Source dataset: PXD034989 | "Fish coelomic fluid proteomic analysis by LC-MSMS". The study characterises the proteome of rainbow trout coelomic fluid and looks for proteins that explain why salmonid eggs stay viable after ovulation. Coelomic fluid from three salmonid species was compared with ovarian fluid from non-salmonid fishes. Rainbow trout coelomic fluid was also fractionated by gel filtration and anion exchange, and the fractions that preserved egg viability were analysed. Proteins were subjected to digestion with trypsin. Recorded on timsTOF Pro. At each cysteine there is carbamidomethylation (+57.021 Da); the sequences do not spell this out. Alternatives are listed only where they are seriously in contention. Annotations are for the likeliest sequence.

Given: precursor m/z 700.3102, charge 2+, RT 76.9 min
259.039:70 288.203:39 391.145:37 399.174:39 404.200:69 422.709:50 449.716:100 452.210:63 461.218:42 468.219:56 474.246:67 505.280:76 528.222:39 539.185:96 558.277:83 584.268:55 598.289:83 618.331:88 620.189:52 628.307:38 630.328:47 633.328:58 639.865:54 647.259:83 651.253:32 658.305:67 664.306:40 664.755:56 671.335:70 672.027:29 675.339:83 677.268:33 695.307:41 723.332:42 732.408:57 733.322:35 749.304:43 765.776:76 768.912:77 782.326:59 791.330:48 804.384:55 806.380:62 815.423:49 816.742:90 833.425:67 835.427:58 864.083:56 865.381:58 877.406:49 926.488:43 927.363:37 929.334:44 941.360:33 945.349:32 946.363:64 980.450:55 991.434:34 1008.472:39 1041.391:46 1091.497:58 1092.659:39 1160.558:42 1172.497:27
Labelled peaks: y4 at 539.185 | b5 at 618.331 | b6 at 675.339 | y7 at 945.349 | b8-NH3 at 991.434 | b8 at 1008.472 | y9 at 1172.497
Top candidate: NLLNYGWM(ox)VCN
How sure: 90%
Mods: oxidation on M8
Elemental formula: C61H90N16O18S2
Calculated mass: 1398.6060 Da
Intensity explained: 11%
Backbone bonds with an ion: 6 of 10
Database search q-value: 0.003
Protein: Matrix metallopeptidase 30 (mmp30, A0A8C9YZN0)
Protein positions: 466-476
Measured neutral mass: 1398.606 Da
Stretches of unproven order: N1-L2, L3-N4, V9-N11